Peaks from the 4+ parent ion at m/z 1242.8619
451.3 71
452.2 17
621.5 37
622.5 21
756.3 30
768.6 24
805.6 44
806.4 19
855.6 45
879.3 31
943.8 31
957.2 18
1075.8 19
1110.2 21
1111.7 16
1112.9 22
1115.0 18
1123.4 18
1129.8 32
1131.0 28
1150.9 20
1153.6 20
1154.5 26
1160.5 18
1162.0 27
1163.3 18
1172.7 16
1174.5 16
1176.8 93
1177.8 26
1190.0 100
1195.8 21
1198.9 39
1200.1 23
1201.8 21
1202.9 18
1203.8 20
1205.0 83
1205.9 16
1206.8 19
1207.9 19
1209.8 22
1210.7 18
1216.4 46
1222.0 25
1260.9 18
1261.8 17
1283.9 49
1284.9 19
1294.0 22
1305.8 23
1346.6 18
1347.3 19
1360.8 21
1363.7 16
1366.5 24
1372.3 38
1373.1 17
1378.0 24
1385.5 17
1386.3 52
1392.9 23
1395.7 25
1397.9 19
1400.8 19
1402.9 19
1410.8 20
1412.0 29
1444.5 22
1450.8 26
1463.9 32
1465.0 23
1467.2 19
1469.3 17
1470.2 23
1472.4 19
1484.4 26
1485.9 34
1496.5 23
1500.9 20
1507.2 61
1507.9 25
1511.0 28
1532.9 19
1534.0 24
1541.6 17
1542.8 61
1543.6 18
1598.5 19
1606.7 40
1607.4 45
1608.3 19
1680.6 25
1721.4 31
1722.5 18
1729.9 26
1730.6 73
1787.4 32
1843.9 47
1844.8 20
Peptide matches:
1. TASIK[+304.2071]PEVALLDTQDM[+15.9949]ENMSDDDGWEFVNLGDQQSFGIK[+304.2071]: 0.55
2. TASIK[+304.2071]PEVALLDTQDMENM[+15.9949]SDDDGWEFVNLGDQQSFGIK[+304.2071]: 0.40
Species: Homo sapiens | Measured neutral mass: 4967.418 Da
Fragment annotation, taking the likeliest candidate:
| m/z | ion |
|---|---|
| 451.3 | y1 |
| 452.2 | y1 M+1 |
| 621.5 | y3 |
| 756.3 | y11++ |
| 768.6 | y4 |
| 805.6 | b5 |
| 855.6 | y5 |
| 879.3 | y13++ |
| 943.8 | y14++ |
| 1111.7 | y7 |
| 1195.8 | b19-H2O++ |
| 1201.8 | b9 |
| 1202.9 | b9 M+1 |
| 1205.0 | b19++ |
| 1209.8 | y8-NH3 |
| 1210.7 | y8-NH3 M+1 |
| 1283.9 | y9 |
| 1284.9 | y9 M+1 |
| 1305.8 | b21++ |
| 1346.6 | y21++ |
| 1511.0 | y11 |
| 1606.7 | b26++ |
| 1680.6 | b27++ |
| 1729.9 | b28++ |

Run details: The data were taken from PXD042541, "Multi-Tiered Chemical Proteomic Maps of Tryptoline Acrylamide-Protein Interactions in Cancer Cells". Species of origin: Homo sapiens. Conditions of this sample: strain: Ramos; material: cells. Digestion: trypsin. Fragmentation: CID. Fragment masses are of low resolution, good to about 0.5 m/z.